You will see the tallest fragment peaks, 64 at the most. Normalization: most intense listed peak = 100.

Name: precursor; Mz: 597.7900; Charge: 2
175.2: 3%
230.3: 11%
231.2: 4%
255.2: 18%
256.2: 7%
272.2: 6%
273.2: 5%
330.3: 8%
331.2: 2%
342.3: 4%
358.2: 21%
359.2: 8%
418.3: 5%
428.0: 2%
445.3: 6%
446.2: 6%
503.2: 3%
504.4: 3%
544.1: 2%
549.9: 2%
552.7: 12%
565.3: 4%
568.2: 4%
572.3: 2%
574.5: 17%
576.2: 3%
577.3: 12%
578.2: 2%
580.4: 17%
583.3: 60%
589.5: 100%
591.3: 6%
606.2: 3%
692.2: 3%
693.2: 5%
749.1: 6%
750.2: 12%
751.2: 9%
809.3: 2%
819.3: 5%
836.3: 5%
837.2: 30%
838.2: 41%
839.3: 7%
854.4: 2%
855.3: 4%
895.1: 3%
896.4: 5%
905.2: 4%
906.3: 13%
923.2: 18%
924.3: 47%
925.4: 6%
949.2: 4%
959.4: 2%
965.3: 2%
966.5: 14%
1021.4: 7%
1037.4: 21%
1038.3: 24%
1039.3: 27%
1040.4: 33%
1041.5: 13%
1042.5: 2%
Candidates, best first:
  (tmt)-QSC(cam)SGSSPR (0.99)
Mods: a TMT 6/10/11-plex tag on the N-terminus and carbamidomethylation on C3
Calculated monoisotopic mass: 1193.5662 Da
Error: -0.6 ppm
Intensity explained: 19%
Cleavages seen: 7 of 8
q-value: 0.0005
Protein: Serine/arginine repetitive matrix protein 2 (Srrm2, Q8BTI8)
Residues: 864-872
Peak assignments: 175.2: y1, 272.2: y2, 358.2: b1, 445.3: b2, 503.2: y5, 572.3: y6-H2O, 577.3: a3, 692.2: b4, 749.1: b5, 750.2: y7, 836.3: b6, 837.2: y8, 905.2: b7-H2O, 906.3: b7-NH3, 923.2: b7

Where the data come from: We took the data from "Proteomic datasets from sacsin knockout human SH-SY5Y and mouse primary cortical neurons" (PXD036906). Taxonomy: Mus musculus. The peptides come from proteins digested with trypsin. The spectra were recorded with CID fragmentation. The fragment scans are low resolution (about ±0.5 m/z).